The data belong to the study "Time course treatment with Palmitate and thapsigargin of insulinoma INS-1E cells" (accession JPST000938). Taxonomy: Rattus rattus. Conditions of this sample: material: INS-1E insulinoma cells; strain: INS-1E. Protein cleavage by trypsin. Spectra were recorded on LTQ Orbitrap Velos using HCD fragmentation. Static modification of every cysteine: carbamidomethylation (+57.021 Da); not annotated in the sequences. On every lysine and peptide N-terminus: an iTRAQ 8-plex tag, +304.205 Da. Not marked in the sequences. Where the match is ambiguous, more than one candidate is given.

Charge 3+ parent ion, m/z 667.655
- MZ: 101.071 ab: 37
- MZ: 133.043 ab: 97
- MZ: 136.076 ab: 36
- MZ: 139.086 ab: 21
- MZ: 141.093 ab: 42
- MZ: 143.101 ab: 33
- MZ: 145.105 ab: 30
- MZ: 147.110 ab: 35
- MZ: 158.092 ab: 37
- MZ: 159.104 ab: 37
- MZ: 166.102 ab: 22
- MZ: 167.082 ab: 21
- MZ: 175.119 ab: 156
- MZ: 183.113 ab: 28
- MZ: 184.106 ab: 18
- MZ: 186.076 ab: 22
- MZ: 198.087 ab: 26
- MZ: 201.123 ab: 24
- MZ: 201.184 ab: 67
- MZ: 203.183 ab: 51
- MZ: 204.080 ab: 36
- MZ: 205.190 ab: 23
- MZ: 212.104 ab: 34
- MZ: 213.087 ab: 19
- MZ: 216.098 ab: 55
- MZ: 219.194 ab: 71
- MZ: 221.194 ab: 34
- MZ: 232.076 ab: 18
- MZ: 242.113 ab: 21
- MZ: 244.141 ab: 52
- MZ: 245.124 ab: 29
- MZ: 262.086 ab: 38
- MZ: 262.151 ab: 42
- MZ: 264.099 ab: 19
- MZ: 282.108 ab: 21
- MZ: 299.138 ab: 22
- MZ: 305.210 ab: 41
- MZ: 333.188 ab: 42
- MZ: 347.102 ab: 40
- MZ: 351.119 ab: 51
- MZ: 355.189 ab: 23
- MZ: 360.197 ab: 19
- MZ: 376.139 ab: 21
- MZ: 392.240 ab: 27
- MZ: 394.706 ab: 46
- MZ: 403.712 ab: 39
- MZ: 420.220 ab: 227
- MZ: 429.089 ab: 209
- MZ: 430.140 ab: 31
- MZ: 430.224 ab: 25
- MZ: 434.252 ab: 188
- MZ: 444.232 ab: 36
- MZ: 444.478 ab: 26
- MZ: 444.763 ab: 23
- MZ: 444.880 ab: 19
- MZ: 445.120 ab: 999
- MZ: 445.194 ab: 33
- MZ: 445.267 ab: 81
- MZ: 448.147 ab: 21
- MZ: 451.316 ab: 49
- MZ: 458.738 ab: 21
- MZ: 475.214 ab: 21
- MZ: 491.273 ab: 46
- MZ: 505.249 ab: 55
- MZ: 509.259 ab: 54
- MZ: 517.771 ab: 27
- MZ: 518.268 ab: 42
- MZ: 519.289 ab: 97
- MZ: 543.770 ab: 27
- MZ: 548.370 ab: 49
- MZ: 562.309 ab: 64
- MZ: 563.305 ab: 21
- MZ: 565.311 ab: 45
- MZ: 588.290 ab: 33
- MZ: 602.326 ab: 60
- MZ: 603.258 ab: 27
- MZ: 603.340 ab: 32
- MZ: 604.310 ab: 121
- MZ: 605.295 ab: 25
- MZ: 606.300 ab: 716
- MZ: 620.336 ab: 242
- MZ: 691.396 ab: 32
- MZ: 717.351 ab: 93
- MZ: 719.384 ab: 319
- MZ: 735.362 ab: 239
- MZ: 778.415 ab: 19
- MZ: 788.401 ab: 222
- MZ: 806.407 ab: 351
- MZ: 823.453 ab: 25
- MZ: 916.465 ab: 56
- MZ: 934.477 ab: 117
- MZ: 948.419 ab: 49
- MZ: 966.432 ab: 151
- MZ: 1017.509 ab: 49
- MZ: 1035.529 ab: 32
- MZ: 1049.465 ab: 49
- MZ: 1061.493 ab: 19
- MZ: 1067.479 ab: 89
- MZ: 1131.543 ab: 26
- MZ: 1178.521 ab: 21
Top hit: EGDLSQTCADTVSASR - firm, 99%
Modifications: only the fixed ones
Theoretical neutral mass: 1999.9424 Da
Intensity explained: 51%
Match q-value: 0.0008
Source protein: ATR interacting protein (Atrip, M0R950)
Residues: 513-528
Measured neutral mass: 1999.943 Da
Residues the ladder does not order: S5-Q6, C8-A9
Annotated peaks: 606.30 [b3], 719.38 [b4], 620.34 [y6], 735.36 [y7], 420.22 [y4], 434.25 [b1], 175.12 [y1], 966.43 [y9], 934.48 [b6], 519.29 [y5], 133.04 [Imm-C(cam)], 717.35 [y7-H2O], 1067.48 [y10], 602.33 [y6-H2O], 916.47 [b6-H2O], 216.10 [internal-SQ], 244.14 [y2-H2O], 1049.47 [y10-H2O], 948.42 [y9-H2O], 1017.51 [b7-H2O], 491.27 [b2], 262.15 [y2], 333.19 [y3], 305.21 [whole tag], 347.10 [internal-CAD], 262.09 [internal-TC], 158.09 [y1-NH3], 101.07 [Imm-Q], 204.08 [internal-CA-CO], 588.29 [b3-H2O], 603.34 [y6-H2O+i], 691.40 [a4], 1035.53 [b7], 245.12 [y2-NH3], 183.11 [internal-LS-H2O], 198.09 [internal-SQ-H2O], 430.22 [internal-LSQT], 201.12 [internal-LS], 448.15 [internal-TCAD], 1178.52 [b8-NH3], 232.08 [internal-CA]